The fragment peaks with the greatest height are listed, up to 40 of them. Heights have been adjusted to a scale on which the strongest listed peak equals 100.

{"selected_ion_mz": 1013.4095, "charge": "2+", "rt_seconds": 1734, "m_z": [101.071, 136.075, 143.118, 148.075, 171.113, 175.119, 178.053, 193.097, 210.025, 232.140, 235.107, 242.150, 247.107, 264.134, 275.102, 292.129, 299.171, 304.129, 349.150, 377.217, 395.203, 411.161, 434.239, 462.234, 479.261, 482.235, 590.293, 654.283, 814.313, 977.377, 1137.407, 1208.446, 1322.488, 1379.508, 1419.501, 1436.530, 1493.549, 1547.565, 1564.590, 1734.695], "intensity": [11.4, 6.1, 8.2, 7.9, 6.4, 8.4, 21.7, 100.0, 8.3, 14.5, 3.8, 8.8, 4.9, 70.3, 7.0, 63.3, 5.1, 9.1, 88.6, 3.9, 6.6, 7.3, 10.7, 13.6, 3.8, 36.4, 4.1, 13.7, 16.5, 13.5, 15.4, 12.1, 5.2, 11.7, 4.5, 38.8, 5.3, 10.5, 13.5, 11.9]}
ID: [Carbamidomethyl]-YAGLQGGNAC[Carbamidomethyl]YC[Carbamidomethyl]GDSYGR - 70%
Fragment assignments: 175.119 (y1) | 232.140 (y2) | 395.203 (y3) | 482.235 (y4) | 654.283 (y6) | 814.313 (y7) | 977.377 (y8) | 1137.407 (y9) | 1208.446 (y10) | 1322.488 (y11) | 1379.508 (y12) | 1436.530 (y13) | 1564.590 (y14) | 1734.695 (y16) | 292.129 (b2) | 349.150 (b3) | 462.234 (b4) | 590.293 (b5) | 1419.501 (y13-NH3) | 1547.565 (y14-NH3) | 193.097 (a1) | 264.134 (a2) | 434.239 (a4) | 143.118 (int. GL-CO) | 171.113 (int. GL) | 242.150 (int. LQ) | 299.171 (int. GLQ) | 101.071 (Imm-Q) | 136.075 (Imm-Y)

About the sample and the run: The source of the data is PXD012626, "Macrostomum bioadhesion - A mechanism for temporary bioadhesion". Source organism: Macrostomum lignano. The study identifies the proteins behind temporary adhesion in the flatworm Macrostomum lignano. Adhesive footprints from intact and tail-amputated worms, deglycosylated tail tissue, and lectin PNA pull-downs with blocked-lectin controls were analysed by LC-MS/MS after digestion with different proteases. Recorded for this sample: strain: DV1; material: adhesive footprints. Protease: trypsin. MS2 spectra: HCD, acquired on Q Exactive.